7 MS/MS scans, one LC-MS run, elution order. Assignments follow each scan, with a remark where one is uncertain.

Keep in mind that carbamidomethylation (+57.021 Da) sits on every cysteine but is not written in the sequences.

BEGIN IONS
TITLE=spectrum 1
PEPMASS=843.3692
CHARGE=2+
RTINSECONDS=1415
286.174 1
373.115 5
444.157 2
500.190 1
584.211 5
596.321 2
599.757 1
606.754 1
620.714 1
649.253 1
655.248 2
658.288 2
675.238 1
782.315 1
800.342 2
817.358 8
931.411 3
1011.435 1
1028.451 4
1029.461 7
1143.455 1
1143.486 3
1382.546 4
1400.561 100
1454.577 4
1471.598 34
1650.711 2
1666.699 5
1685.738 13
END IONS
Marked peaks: 286.174 b3, 373.115 internal PCD, 500.190 internal NPCQ, 584.211 internal PCDPN, 658.288 b6, 817.358 y7, 1011.435 y9-17, 1028.451 y9, 1143.486 y10, 1382.546 y12-18, 1400.561 y12, 1454.577 y13-17, 1471.598 y13, 1685.738 precursor
Potential peptides:
1. TIAPCDPNPCQNNGK, probability 90%

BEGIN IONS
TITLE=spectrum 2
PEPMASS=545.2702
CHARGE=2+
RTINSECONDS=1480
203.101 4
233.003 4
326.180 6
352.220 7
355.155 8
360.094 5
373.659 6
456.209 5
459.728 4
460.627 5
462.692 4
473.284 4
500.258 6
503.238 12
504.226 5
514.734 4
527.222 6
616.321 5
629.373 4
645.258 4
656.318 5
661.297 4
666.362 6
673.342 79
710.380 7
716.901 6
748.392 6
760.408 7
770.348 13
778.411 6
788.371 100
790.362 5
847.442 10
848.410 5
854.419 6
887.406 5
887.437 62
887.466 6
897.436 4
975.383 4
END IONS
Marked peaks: 203.101 b2, 326.180 y3-17, 456.209 b5-18, 503.238 y4, 616.321 y5, 656.318 y6-17, 673.342 y6, 788.371 y7, 887.437 y8
Potential peptides:
1. TTVDGLCPAR, probability 99%

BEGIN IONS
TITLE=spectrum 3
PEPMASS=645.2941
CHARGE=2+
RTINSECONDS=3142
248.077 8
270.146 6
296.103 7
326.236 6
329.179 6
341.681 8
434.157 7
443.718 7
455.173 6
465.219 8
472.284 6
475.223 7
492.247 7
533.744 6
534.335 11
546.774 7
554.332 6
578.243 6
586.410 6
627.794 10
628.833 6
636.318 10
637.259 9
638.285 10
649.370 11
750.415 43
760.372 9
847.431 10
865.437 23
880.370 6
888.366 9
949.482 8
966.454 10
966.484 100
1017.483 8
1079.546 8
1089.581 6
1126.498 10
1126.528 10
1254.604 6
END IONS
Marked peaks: 296.103 a2, 534.335 y4, 649.370 y5, 750.415 y6, 847.431 y7-18, 865.437 y7, 966.484 y8, 1126.528 y9
Potential peptides:
1. YCTDTDVLFR, probability 99%

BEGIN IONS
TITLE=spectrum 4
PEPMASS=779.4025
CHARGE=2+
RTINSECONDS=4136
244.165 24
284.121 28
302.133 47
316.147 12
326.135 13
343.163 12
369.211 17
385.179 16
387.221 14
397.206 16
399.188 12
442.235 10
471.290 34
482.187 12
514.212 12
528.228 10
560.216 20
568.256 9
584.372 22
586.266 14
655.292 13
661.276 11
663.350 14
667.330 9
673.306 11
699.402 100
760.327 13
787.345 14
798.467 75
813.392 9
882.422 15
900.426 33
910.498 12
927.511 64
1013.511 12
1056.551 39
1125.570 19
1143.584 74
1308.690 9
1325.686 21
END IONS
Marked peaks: 244.165 y2, 284.121 b3-18, 302.133 b3, 316.147 internal DSL, 397.206 b4-18, 471.290 y4, 584.372 y5, 663.350 y12-18^2, 699.402 y6, 760.327 b7, 798.467 y7, 927.511 y8, 1056.551 y9, 1125.570 y10-18, 1143.584 y10, 1325.686 y12-18
Potential peptides:
1. VDSLSEEVDLNLPK, probability 99%

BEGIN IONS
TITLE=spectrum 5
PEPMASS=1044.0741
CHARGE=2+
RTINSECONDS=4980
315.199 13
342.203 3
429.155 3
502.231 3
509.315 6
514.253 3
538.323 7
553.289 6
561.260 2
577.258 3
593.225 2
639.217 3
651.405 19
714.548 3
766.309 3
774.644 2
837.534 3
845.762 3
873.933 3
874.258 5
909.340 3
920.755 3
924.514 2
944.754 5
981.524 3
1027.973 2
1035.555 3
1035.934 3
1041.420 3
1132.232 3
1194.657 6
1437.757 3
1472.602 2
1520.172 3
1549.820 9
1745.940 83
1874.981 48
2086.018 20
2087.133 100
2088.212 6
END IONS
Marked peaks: 315.199 y3, 342.203 b3, 538.323 b5, 651.405 b6, 981.524 b9, 1035.555 precursor-17^2, 1549.820 y14, 1745.940 y16, 1874.981 y17, 2087.133 precursor
Potential peptides:
1. IVEPVIDQSPTFYVLAPAK, probability 90%

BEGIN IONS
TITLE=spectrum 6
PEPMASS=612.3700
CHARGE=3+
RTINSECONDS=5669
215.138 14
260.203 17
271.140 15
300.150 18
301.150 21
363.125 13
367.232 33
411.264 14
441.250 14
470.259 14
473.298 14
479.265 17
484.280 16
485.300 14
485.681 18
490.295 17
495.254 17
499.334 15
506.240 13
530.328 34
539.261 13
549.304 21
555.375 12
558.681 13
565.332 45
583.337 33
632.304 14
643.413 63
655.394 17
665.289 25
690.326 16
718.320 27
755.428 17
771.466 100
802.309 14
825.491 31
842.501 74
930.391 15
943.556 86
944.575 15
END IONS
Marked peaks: 215.138 a2, 271.140 internal GNV, 300.150 b3, 301.150 internal TAQ, 367.232 internal LGPV, 473.298 y4, 530.328 y5, 565.332 b6-18, 583.337 b6, 643.413 y6, 655.394 y13^2, 771.466 y7, 825.491 y8-17, 842.501 y8, 943.556 y9
Potential peptides:
1. ELGILGPVITAQIGNVIK, probability 90%

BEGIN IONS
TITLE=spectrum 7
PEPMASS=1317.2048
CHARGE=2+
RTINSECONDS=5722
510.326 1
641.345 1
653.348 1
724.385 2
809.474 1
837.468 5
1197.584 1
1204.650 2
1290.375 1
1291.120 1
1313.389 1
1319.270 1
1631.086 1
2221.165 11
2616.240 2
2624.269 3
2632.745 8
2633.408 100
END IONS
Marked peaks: 809.474 a8, 837.468 b8, 2221.165 y20, 2633.408 precursor
Potential peptides:
1. VEALPVEVPEHIADLSFETLAVVR, probability 60%
2. anything else, probability 40%

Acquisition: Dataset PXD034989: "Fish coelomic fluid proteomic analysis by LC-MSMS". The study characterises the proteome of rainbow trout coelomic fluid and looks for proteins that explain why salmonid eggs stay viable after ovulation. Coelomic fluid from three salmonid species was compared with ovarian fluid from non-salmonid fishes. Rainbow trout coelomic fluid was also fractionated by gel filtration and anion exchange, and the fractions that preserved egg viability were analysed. The proteins had been digested by trypsin. Instrument of acquisition: timsTOF Pro.